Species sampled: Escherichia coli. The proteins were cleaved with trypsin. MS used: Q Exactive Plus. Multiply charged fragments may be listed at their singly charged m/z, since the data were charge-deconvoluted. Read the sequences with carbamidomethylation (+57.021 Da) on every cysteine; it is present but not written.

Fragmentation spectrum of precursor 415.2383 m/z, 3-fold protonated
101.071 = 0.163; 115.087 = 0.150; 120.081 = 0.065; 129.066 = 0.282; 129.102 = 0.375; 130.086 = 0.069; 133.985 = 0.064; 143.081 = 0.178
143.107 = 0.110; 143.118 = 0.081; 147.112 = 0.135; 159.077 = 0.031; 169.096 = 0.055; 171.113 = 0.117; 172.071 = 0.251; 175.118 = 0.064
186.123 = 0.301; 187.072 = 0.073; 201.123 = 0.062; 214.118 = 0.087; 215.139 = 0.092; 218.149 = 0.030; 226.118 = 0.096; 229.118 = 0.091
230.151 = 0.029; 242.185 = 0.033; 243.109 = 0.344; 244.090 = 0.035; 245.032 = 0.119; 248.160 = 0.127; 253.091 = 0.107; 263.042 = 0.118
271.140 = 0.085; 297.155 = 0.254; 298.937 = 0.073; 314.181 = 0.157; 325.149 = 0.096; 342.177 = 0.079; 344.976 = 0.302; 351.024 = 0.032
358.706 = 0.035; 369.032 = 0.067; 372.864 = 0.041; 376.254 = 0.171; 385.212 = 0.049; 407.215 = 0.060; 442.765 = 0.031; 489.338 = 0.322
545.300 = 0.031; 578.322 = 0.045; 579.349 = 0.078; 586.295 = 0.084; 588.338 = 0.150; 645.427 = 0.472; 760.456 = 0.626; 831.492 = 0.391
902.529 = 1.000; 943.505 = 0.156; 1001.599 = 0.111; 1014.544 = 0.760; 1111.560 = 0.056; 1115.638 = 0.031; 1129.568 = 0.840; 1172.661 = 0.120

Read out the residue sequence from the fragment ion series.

In neutral form, the 3+ precursor at m/z 415.2383 has a mass of 1242.693 Da.

The y ladder begins at 19.018 (water plus a proton) and is read from the C-terminus:
y1 147.112: +128.094 = K
y2 248.160: +101.048 = T
y3 376.254: +128.094 = K
y4 489.338: +113.084 = L/I
y? 645.427: +156.089 = tentatively R, or G + V, order unknown
y? 760.456: +115.029 = D
y? 831.492: +71.036 = A
y? 902.529: +71.037 = A
y? 1001.599: +99.070 = V
y? 1115.638: +114.039 = N
y? 1172.661: +57.023 = G
How far from the last y ion to MH+? 71.04 = A

The b-ion series, read from the N-terminus, with a start of 1.007 (one proton):
b? 129.066: +128.059 = tentatively Q, or A + G, order unknown
b? 243.109: +114.043 = N
b? 342.177: +99.068 = V

Together the steps give AGNVAAD(156.089 Da)LKTK, with each open stretch written as its mass. Any L could be I.

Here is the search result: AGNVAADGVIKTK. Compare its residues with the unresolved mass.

Gap 156.089 -> GV (156.090)
Whole peptide: calculated 1242.693 Da, measured 1242.693.

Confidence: confident, 99%
Fragment annotation: y9 902.529 | y7 760.456 | y6 645.427 | y8 831.492 | y1-H2O 129.102 | b3 243.109 | y4 489.338 | int. NV-CO 186.123 | b2 129.066 | int. GN 172.071 | int. AA 143.081 | y3 376.254 | a2 101.071 | a4 314.181 | int. AA-CO 115.087 | y1 147.112 | y2 248.160 | y12 1172.661 | int. VA 171.113 | y10 1001.599 | b4-NH3 325.149 | int. NV 214.118 | int. GNV 271.140 | int. VA-CO 143.118 | b4 342.177 | int. AD 187.072 | y1-NH3 130.086 | y12-NH3 2+ 578.322 | int. ADG 244.090 | int. IK 242.185 | y9-H2O 2+ 442.765 | int. AD-CO 159.077 | y11 1115.638 | y2-H2O 230.151